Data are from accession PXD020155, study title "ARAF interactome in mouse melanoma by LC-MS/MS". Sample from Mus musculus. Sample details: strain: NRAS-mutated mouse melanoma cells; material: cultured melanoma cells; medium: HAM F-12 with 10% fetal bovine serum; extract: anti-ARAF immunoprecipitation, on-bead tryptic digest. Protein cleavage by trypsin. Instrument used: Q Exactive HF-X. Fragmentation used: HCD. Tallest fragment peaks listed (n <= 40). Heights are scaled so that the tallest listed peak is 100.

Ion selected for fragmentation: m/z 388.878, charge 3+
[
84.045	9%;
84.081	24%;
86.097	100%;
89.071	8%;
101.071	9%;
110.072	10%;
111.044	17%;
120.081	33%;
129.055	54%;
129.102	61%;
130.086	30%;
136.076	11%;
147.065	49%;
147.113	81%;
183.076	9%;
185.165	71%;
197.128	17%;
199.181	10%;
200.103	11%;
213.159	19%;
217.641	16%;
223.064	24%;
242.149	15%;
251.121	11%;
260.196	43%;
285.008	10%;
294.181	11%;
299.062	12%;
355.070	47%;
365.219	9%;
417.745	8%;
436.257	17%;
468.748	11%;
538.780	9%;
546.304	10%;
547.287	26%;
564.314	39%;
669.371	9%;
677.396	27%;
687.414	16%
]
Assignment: AQMFAERLAK - 99%
Monoisotopic mass: 1163.6121 Da
Matched intensity: 40%
Source protein: Probable ATP-dependent RNA helicase DDX27 (Ddx27, Q921N6)
Position in protein: 673-682
Species: Mus musculus
Measured neutral mass: 1163.612 Da
Order not fixed by the main ion series: A1-Q2, A5-A9
Peak identities: 147.113 is y1; 687.414 is y6; 417.745 is y7^2; 200.103 is b2; 129.102 is y1-H2O; 130.086 is y1-NH3; 538.780 is y9-NH3^2; 183.076 is b2-NH3; 84.045 is imm(E-H2O); 84.081 is imm(K-NH3); 86.097 is imm(L/I); 101.071 is imm(Q); 120.081 is imm(F)